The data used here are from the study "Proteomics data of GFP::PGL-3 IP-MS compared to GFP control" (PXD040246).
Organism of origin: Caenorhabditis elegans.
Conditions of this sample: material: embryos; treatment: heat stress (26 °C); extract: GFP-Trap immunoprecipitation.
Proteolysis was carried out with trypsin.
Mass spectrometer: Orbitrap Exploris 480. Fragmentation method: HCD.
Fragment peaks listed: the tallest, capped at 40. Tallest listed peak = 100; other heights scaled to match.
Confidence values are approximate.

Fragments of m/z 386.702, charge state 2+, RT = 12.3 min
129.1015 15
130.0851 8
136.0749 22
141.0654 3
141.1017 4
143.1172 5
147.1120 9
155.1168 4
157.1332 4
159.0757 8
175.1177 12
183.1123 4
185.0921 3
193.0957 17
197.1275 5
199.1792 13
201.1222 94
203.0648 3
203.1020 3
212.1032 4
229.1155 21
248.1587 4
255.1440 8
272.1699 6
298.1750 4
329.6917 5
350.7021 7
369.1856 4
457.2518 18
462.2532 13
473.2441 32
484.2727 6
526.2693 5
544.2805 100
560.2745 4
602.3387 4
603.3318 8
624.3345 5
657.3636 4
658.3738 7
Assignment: DLASNPR (0.99)
Backbone bonds with an ion: 5 of 6 | Source protein: Heat shock protein hsp-1 (hsp-1, P09446) | Observed mass: 771.389 Da
What each peak is: 175.1177 = y1, 272.1699 = y2, 473.2441 = y4, 544.2805 = y5, 657.3636 = y6, 229.1155 = b2, 255.1440 = y2-NH3, 369.1856 = y3-NH3, 526.2693 = y5-H2O, 201.1222 = a2, 141.0654 = int(AS-H2O), 159.0757 = int(AS), 212.1032 = int(NP)